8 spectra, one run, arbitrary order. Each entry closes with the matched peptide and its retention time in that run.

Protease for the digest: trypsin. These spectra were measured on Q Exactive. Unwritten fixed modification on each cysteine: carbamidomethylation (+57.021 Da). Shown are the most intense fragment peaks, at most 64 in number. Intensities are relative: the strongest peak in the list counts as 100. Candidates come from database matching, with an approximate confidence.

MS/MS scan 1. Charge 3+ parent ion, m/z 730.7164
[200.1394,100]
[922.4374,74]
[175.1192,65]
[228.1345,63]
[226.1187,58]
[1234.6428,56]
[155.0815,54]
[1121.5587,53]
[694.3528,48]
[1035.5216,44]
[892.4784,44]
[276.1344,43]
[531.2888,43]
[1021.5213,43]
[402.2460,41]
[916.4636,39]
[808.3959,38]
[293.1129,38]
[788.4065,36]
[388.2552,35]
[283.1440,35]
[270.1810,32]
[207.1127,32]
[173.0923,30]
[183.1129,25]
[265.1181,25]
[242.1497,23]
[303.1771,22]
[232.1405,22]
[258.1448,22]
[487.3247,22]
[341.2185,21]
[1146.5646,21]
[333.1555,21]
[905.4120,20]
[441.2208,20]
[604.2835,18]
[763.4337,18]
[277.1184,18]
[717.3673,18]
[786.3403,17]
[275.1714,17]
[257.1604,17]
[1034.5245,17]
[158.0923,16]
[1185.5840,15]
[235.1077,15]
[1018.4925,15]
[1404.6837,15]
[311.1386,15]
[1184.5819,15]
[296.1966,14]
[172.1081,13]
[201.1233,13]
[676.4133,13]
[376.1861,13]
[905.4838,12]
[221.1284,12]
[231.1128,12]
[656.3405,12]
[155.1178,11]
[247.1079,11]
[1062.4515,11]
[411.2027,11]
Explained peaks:
y1 +R: 175.1192
y2 +Q: 303.1771
y3 +V: 402.2460
y4 +E: 531.2888
y5 +Y: 694.3528
y6 +N: 808.3959
y7 +N: 922.4374
y8 +L: 1035.5216
y12: 1404.6837
b3 +VGL: 270.1810
b4 +A: 341.2185
y1-NH3: 158.0923
y7-NH3: 905.4120
y8-NH3: 1018.4925
y9-NH3: 1146.5646
y16-H2O++: 916.4636
b7-NH3: 656.3405
internal GLA: 242.1497
internal LSG: 258.1448
internal AFN: 333.1555
Peptide: VGLAFNALSGPQLNNYEVQR
Assignment confidence: 99%
Retention time: 82.1 min

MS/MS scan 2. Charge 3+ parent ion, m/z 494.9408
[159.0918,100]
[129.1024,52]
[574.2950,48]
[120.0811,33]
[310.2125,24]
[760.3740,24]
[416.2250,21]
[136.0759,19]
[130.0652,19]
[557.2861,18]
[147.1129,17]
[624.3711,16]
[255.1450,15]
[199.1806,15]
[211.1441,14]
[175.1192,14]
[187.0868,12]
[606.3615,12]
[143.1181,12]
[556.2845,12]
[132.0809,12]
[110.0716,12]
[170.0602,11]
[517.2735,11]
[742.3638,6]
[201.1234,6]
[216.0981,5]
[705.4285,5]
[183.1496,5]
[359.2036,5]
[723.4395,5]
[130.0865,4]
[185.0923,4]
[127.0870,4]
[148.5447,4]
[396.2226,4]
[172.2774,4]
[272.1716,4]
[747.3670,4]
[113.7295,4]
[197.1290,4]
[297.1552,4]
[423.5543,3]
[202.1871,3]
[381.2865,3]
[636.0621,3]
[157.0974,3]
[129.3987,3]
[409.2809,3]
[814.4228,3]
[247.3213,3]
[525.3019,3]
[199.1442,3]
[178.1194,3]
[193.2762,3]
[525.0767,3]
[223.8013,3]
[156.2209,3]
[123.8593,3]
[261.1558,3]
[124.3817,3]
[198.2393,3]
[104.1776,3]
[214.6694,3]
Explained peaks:
y1 +R: 175.1192
y2 +P: 272.1716
y3 +S: 359.2036
y4 +G: 416.2250
y5 +T: 517.2735
y6 +G: 574.2950
y7 +W: 760.3740
b5: 525.3019
b6 +V: 624.3711
b7 +V: 723.4395
y2-NH3: 255.1450
y6-H2O: 556.2845
y7-H2O: 742.3638
b3-H2O: 297.1552
b6-H2O: 606.3615
b7-H2O: 705.4285
internal SP-CO: 157.0974
internal PL-CO: 183.1496
internal SP: 185.0923
internal VV: 199.1442
internal PL: 211.1441
internal GTG: 216.0981
internal PLV: 310.2125
internal PLVV: 409.2809
imm W: 159.0918
Peptide: EGKPLVVWGTGSPR
Assignment confidence: 99%
Retention time: 55.6 min

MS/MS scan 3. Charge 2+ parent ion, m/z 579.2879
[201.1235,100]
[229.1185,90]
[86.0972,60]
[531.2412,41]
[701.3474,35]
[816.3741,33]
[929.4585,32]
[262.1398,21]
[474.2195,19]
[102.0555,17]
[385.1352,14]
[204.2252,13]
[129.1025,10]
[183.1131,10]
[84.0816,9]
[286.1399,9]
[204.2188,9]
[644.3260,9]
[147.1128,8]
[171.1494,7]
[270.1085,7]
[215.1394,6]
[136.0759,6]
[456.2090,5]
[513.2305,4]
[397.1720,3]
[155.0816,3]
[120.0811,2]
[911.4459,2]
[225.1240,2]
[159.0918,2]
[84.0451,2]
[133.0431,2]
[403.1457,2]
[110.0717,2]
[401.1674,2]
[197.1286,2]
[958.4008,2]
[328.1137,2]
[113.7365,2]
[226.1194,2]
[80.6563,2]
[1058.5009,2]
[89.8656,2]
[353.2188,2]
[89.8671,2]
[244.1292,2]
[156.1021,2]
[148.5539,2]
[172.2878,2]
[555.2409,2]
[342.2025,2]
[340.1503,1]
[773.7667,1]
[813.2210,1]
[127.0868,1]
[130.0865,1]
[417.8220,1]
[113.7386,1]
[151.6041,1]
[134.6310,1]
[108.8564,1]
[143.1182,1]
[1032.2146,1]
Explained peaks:
y1 +K: 147.1128
y2 +D: 262.1398
y4 +PD: 474.2195
y5 +G: 531.2412
y6 +L: 644.3260
y7 +G: 701.3474
y8 +D: 816.3741
y9 +I: 929.4585
y10 +E: 1058.5009
b2 +VE: 229.1185
b3 +I: 342.2025
y1-H2O: 129.1025
y1-NH3: 130.0865
y2-H2O: 244.1292
y4-H2O: 456.2090
y5-H2O: 513.2305
y9-H2O: 911.4459
a2: 201.1235
internal GP-CO: 127.0868
internal GP: 155.0816
internal GPD: 270.1085
internal IDG: 286.1399
internal PDD: 328.1137
internal GPDD: 385.1352
imm E-H2O: 84.0451
imm K-NH3: 84.0816
imm L/I: 86.0972
imm E: 102.0555
Peptide: VEIDGLGPDDK
Assignment confidence: 99%
Retention time: 52.6 min

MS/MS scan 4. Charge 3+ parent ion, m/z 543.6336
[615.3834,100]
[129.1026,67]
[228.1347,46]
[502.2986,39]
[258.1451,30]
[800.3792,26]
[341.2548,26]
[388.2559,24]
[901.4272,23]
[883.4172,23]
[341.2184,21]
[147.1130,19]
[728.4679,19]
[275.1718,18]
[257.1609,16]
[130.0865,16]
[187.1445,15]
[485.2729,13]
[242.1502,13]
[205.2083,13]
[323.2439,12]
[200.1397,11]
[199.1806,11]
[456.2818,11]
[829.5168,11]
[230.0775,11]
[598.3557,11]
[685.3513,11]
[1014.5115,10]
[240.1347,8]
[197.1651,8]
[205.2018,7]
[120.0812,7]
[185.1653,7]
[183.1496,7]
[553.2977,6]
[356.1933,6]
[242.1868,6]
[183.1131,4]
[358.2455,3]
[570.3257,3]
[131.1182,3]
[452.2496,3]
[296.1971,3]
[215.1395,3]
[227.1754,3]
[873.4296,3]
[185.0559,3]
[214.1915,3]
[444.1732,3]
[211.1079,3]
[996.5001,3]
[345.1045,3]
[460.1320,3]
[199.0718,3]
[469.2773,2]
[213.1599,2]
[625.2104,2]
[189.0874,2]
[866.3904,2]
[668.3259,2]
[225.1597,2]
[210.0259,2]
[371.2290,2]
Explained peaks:
y1 +K: 147.1130
y2 +Q: 275.1718
y3 +L: 388.2559
y4 +N: 502.2986
y5 +L: 615.3834
y6 +I: 728.4679
y7 +T: 829.5168
b2 +KL: 242.1868
b3 +V: 341.2548
b4 +D: 456.2818
b5 +N: 570.3257
b6 +D: 685.3513
b7 +D: 800.3792
b8 +T: 901.4272
b9 +I: 1014.5115
y1-H2O: 129.1026
y1-NH3: 130.0865
y2-H2O: 257.1609
y2-NH3: 258.1451
y3-NH3: 371.2290
y4-NH3: 485.2729
y5-NH3: 598.3557
b2-NH3: 225.1597
b3-H2O: 323.2439
b5-NH3: 553.2977
b6-NH3: 668.3259
b8-H2O: 883.4172
b9-H2O: 996.5001
a2: 214.1915
a8: 873.4296
internal LV-CO: 185.1653
internal TI-CO: 187.1445
internal IL-CO: 199.1806
internal LN-CO: 200.1397
internal LV: 213.1599
internal TI: 215.1395
internal IL: 227.1754
internal LN: 228.1347
internal DN: 230.0775
internal LQ: 242.1502
internal ILN: 341.2184
internal DND: 345.1045
internal NLQ: 356.1933
internal VDND: 444.1732
internal DNDD: 460.1320
internal LNLQ: 469.2773
Peptide: KLVDNDDTILNLQK
Assignment confidence: 99%
Retention time: 60.1 min

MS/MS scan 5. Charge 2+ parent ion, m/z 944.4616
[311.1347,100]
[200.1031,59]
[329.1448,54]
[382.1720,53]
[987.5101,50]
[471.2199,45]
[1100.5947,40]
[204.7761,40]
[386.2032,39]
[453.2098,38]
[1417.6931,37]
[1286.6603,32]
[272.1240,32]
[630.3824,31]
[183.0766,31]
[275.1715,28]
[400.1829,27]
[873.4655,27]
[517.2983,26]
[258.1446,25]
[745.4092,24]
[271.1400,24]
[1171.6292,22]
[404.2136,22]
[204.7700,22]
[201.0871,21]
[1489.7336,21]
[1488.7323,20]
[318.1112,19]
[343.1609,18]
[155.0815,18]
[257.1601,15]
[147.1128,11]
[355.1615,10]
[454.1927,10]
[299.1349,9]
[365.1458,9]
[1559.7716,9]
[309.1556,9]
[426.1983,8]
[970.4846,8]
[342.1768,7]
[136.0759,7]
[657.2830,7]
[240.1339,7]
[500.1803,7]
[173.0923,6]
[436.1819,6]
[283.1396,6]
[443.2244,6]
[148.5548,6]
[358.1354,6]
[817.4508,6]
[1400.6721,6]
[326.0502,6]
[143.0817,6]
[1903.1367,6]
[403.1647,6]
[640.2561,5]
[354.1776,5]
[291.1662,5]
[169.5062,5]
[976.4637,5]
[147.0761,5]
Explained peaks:
y1 +K: 147.1128
y2 +Q: 275.1715
y3 +E: 404.2136
y4 +L: 517.2983
y5 +L: 630.3824
y6 +D: 745.4092
y8 +GA: 873.4655
y9 +N: 987.5101
y10 +L: 1100.5947
y11 +A: 1171.6292
y12 +D: 1286.6603
y13 +M: 1417.6931
y14 +A: 1488.7323
y15 +A: 1559.7716
b2 +EA: 201.0871
b3 +Q: 329.1448
b4 +A: 400.1829
b5 +A: 471.2199
y2-H2O: 257.1601
y2-NH3: 258.1446
y3-H2O: 386.2032
y9-NH3: 970.4846
y13-NH3: 1400.6721
b2-H2O: 183.0766
b3-H2O: 311.1347
b4-H2O: 382.1720
b5-H2O: 453.2098
b5-NH3: 454.1927
a2: 173.0923
a5: 443.2244
internal AA: 143.0817
internal AQ: 200.1031
internal AQA: 271.1400
internal AMD: 318.1112
internal AQAA: 342.1768
internal NGAD: 358.1354
y14 13C: 1489.7336
Peptide: EAQAAMDALNGADLLEQK
Assignment confidence: 99%
Retention time: 75.8 min

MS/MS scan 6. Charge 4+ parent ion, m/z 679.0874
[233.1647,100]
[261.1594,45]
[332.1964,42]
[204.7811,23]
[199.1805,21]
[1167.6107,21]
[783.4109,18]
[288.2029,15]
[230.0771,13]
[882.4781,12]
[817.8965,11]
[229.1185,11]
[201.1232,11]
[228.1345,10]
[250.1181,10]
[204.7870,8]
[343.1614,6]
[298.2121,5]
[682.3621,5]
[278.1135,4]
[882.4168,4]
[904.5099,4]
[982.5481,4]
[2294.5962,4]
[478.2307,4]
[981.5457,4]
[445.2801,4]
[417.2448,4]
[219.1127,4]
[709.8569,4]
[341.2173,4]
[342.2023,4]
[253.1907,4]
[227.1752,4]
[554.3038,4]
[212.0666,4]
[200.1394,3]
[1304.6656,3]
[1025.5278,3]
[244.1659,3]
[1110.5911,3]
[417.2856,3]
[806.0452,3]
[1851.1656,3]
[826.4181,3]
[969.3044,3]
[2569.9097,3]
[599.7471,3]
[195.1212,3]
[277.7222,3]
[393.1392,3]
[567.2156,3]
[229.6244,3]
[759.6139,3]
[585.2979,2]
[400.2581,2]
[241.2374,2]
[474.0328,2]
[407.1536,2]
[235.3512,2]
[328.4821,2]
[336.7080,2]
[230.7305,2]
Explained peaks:
y2 +IR: 288.2029
y3 +E: 417.2448
y4 +H: 554.3038
y5 +Q: 682.3621
y6 +T: 783.4109
y7 +V: 882.4781
y8 +V: 981.5457
y9 +E: 1110.5911
y10 +G: 1167.6107
y11 +H: 1304.6656
y13++ +GG: 709.8569
y15++ +SE: 817.8965
y16++ +E: 882.4168
b2 +FI: 261.1594
b3 +A: 332.1964
b4 +L: 445.2801
a2: 233.1647
a4: 417.2856
internal LL-CO: 199.1805
internal VT: 201.1232
internal LL: 227.1752
internal LD: 229.1185
internal DN: 230.0771
internal NY-CO: 250.1181
internal NY: 278.1135
internal IAL: 298.2121
internal LLD: 342.2023
internal LDN: 343.1614
internal DNY: 393.1392
internal NYE: 407.1536
y8 13C: 982.5481
Peptide: FIALLDNYESEGGHGEVVTQHEIR
Assignment confidence: 99%
Retention time: 70.9 min

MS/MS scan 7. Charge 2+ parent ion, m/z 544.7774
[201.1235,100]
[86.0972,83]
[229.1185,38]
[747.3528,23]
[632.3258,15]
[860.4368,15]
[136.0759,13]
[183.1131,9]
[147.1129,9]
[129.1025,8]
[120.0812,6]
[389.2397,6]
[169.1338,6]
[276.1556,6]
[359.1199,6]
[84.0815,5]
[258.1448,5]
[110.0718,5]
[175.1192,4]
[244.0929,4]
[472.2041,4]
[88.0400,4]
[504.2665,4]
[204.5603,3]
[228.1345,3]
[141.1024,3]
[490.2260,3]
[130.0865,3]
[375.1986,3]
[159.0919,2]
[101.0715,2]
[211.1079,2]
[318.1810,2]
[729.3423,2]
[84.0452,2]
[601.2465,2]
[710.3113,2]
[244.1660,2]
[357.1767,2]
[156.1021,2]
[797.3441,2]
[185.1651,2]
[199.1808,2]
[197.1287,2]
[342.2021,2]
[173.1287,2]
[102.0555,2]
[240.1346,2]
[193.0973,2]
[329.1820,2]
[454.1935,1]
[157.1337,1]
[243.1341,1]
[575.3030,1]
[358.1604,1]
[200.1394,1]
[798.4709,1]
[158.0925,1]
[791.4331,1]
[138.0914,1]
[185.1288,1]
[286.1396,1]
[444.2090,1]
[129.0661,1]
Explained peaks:
y1 +K: 147.1129
y2 +E: 276.1556
y3 +L: 389.2397
y4 +D: 504.2665
y5 +A: 575.3030
y6 +G: 632.3258
y7 +D: 747.3528
y8 +L: 860.4368
b2 +DL: 229.1185
b3 +L: 342.2021
y1-H2O: 129.1025
y1-NH3: 130.0865
y2-H2O: 258.1448
y7-H2O: 729.3423
b2-H2O: 211.1079
a1: 88.0400
a2: 201.1235
internal GA-CO: 101.0715
internal GA: 129.0661
internal LE: 243.1341
internal DGA: 244.0929
internal LDG: 286.1396
internal LDGA: 357.1767
internal DLE: 358.1604
internal DGAD: 359.1199
imm E-H2O: 84.0452
imm K-NH3: 84.0815
imm L/I: 86.0972
imm E: 102.0555
Peptide: DLLDGADLEK
Assignment confidence: 99%
Retention time: 62.9 min

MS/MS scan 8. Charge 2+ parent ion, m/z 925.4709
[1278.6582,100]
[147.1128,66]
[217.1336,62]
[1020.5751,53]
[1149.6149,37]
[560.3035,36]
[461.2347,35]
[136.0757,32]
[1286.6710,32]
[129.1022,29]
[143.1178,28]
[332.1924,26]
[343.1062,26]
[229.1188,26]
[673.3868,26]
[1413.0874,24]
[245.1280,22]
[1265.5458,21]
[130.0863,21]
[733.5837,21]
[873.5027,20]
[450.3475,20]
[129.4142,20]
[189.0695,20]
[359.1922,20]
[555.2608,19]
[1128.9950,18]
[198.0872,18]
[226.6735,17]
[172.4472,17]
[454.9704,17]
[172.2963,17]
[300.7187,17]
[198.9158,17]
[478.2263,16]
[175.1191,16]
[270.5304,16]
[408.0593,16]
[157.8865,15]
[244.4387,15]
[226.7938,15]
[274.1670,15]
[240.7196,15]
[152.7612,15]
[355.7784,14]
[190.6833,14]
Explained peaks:
y1 +K: 147.1128
y3 +GQ: 332.1924
y4 +E: 461.2347
y5 +V: 560.3035
y6 +L: 673.3868
y8 +SL: 873.5027
y9 +F: 1020.5751
y10 +E: 1149.6149
y11 +E: 1278.6582
b2 +MG: 189.0695
y1-H2O: 129.1022
y1-NH3: 130.0863
b6-NH3: 555.2608
Peptide: MGIGNVEEFSLLVEGQK
Assignment confidence: 99%
Retention time: 94.8 min